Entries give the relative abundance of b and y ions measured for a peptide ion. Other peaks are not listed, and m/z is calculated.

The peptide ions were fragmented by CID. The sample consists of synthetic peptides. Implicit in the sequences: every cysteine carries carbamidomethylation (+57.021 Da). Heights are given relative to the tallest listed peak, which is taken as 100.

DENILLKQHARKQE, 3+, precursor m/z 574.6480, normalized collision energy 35
245.077  18 <b2+>
276.119  2 <y2+>
359.120  21 <b3+>
384.709  7 <y6++>
404.214  2 <y3+>
448.738  5 <y7++>
472.204  11 <b4+>
512.786  30 <y8++>
546.296  7 <b9++>
560.315  13 <y4+>
569.328  4 <y9++>
585.288  3 <b5+>
625.870  100 <y10++>
631.352  14 <y5+>
659.865  2 <b11++>
682.412  59 <y11++>
698.372  2 <b6+>
723.912  12 <b12++>
739.434  72 <y12++>
768.411  9 <y6+>
787.942  8 <b13++>
803.955  2 <y13++>
896.470  6 <y7+>
954.525  2 <b8+>
1024.565  1 <y8+>

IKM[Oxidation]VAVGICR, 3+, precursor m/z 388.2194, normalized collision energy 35
175.119  8 <y1+>
224.620  5 <y3++>
242.186  2 <b2+>
253.131  31 <y4++>
280.167  31 <b5++>
302.665  36 <y5++>
329.701  59 <b6++>
335.150  29 <y2+>
338.184  3 <y6++>
358.212  12 <b7++>
414.754  8 <b8++>
448.234  18 <y3+>
461.236  3 <y8++>
488.290  3 <b4+>
494.770  2 <b9++>
505.255  100 <y4+>
525.283  4 <y9++>
559.327  32 <b5+>
604.324  34 <y5+>
658.396  19 <b6+>
715.417  3 <b7+>

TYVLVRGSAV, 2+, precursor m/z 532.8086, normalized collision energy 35
189.123  7 <y2+>
265.118  42 <b2+>
333.177  7 <y4+>
364.187  26 <b3+>
400.753  9 <y8++>
438.751  6 <b8++>
474.269  27 <b9++>
477.271  17 <b4+>
482.285  3 <y9++>
489.278  23 <y5+>
576.339  9 <b5+>
588.346  36 <y6+>
701.430  63 <y7+>
732.440  25 <b6+>
789.462  2 <b7+>
800.499  100 <y8+>
876.494  25 <b8+>
947.531  16 <b9+>

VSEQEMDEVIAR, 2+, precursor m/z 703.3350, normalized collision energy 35
246.156  45 <y2+>
351.693  4 <y6++>
359.240  58 <y3+>
417.213  6 <y7++>
444.209  25 <b4+>
458.309  58 <y4+>
481.734  6 <y8++>
545.763  30 <y9++>
573.251  42 <b5+>
587.351  57 <y5+>
610.285  42 <y10++>
653.801  36 <y11++>
819.319  25 <b7+>
833.419  92 <y7+>
948.362  30 <b8+>
962.461  100 <y8+>
1047.430  40 <b9+>
1090.520  38 <y9+>
1160.514  38 <b10+>
1219.562  15 <y10+>
1231.551  15 <b11+>
1306.594  6 <y11+>

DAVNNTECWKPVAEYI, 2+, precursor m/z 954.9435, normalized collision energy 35
286.140  2 <b3+>
295.165  9 <y2+>
400.183  3 <b4+>
424.208  3 <y3+>
495.245  10 <y4+>
503.274  2 <y8++>
514.226  3 <b5+>
583.289  3 <y9++>
594.313  5 <y5+>
609.764  5 <b10++>
615.273  12 <b6+>
647.810  2 <y10++>
658.290  5 <b11++>
691.366  50 <y6+>
698.334  7 <y11++>
707.825  6 <b12++>
743.343  7 <b13++>
744.316  9 <b7+>
755.356  6 <y12++>
807.865  45 <b14++>
812.377  16 <y13++>
819.461  64 <y7+>
861.911  23 <y14++>
889.396  100 <b15++>
897.430  83 <y15++>
904.346  25 <b8+>
1005.540  20 <y8+>
1090.426  43 <b9+>
1165.571  29 <y9+>
1218.521  31 <b10+>
1294.614  11 <y10+>
1315.574  2 <b11+>
1395.661  7 <y11+>
1414.642  31 <b12+>
1485.679  18 <b13+>
1509.704  6 <y12+>
1614.722  18 <b14+>
1623.747  5 <y13+>

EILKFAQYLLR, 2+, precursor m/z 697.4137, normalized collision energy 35
243.134  9 <b2+>
288.203  2 <y2+>
356.218  4 <b3+>
401.287  4 <y3+>
484.313  4 <b4+>
519.808  27 <y8++>
564.350  11 <y4+>
576.350  27 <y9++>
631.381  9 <b5+>
632.892  9 <y10++>
692.409  7 <y5+>
763.446  51 <y6+>
830.477  2 <b7+>
910.515  100 <y7+>
993.540  2 <b8+>
1038.609  18 <y8+>
1106.625  4 <b9+>
1151.693  7 <y9+>
1219.708  4 <b10+>